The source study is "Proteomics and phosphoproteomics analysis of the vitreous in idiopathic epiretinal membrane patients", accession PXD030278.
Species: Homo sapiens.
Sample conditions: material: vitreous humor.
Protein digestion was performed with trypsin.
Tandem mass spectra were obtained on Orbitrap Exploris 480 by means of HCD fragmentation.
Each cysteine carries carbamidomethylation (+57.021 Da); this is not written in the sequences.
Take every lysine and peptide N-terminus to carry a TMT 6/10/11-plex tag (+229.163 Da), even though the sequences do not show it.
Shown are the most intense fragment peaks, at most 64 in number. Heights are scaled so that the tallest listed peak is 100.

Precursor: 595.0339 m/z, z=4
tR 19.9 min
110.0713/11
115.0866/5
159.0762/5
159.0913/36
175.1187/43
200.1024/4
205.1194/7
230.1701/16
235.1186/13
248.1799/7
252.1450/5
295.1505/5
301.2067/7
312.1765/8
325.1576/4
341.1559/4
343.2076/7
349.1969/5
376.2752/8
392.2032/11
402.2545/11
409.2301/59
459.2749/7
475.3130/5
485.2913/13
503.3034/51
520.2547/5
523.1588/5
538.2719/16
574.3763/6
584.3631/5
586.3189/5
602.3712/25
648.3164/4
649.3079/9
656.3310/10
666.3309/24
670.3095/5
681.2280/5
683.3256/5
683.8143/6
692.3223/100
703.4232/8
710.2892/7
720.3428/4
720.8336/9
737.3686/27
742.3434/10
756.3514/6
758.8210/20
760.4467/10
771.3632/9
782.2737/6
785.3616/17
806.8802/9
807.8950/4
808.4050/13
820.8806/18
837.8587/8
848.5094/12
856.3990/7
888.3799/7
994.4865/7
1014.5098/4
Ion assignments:
| m/z | ion |
|---|---|
| 409.2301 | y3 |
| 503.3034 | b3 |
| 175.1187 | y1 |
| 159.0913 | immonium W |
| 737.3686 | y6 |
| 602.3712 | b4 |
| 666.3309 | y5 |
| 758.8210 | y12 2+ |
| 230.1701 | whole tag |
| 538.2719 | y4 |
| 808.4050 | y7 |
| 485.2913 | b3-H2O |
| 235.1186 | int PH |
| 392.2032 | y3-NH3 |
| 402.2545 | b2 |
| 110.0713 | immonium H |
| 760.4467 | b6 |
| 649.3079 | y5-NH3 |
| 312.1765 | y2 |
| 703.4232 | b5 |
| 837.8587 | y14 2+ |
| 994.4865 | y8 |
| 710.2892 | y11 2+ |
| 888.3799 | y15 2+ |
| 205.1194 | y3 2+ |
| 301.2067 | b1 |
| 574.3763 | a4 |
| 523.1588 | int PCQD[Cation:Na] |
| 159.0762 | int TG |
| 295.1505 | y2-NH3 |
| 584.3631 | b4-H2O |
| 720.3428 | y6-NH3 |
| 200.1024 | int AQ |
| 325.1576 | y5-NH3 2+ |
| 648.3164 | y5-H2O |
Possible peptides:
1. ATTVTGTPCQDWAAQEPHR with a sodium ion in place of a proton (+21.982 Da); the site is not settled	0.90
Protein's organism: Homo sapiens
Neutral mass: 2376.106 Da